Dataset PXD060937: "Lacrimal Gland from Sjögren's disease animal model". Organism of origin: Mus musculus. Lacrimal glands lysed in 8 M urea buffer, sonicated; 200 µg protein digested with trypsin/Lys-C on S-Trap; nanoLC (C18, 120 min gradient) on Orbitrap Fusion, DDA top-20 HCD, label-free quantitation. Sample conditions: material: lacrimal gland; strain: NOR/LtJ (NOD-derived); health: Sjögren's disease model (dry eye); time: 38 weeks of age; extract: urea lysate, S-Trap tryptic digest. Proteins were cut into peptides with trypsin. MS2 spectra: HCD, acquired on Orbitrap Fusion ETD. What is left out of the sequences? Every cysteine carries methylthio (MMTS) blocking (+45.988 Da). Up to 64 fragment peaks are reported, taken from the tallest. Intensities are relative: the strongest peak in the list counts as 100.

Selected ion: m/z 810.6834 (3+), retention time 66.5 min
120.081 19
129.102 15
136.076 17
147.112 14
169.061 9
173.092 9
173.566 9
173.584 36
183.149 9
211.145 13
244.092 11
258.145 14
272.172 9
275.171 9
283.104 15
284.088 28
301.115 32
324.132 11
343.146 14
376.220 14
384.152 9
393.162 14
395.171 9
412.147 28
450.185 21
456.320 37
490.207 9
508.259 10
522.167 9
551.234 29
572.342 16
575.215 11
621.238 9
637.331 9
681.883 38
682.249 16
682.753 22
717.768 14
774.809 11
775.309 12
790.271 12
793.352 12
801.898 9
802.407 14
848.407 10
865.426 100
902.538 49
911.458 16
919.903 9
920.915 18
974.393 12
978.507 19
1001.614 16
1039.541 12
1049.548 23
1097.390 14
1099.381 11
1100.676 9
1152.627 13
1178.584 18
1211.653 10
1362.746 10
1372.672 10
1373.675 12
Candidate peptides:
1. QGDQYSCMVGHEALPMNFTQK (confident)
Error: +0.5 ppm
Observed mass: 2429.028 Da
Fragment annotation:
- 865.426: y_7
- 301.115: b_3
- 284.088: b_3-NH3
- 412.147: b_4-NH3
- 1049.548: y_9
- 682.753: b_12-H2O(2+) isotope
- 120.081: imm F
- 978.507: y_8
- 1178.584: y_10
- 136.076: imm Y
- 682.249: b_12-H2O(2+)
- 283.104: b_3-H2O
- 129.102: y_1-H2O
- 1097.390: b_10-H2O
- 717.768: b_13-H2O(2+)
- 147.112: y_1
- 343.146: internal-PMN
- 258.145: y_2-NH3
- 376.220: y_3
- 393.162: internal-MNF
- 211.145: internal-LP
- 1373.675: y_12 isotope
- 775.309: b_14-NH3(2+) isotope
- 324.132: internal-GHE
- 575.215: b_5-NH3
- 774.809: b_14-NH3(2+)
- 244.092: internal-DQ
- 1372.672: y_12
- 848.407: y_7-NH3
- 919.903: y_16(2+)
- 395.171: internal-GHEA
- 169.061: b_2-NH3
- 275.171: y_2
- 637.331: y_5
- 183.149: internal-LP-CO
- 801.898: y_14(2+)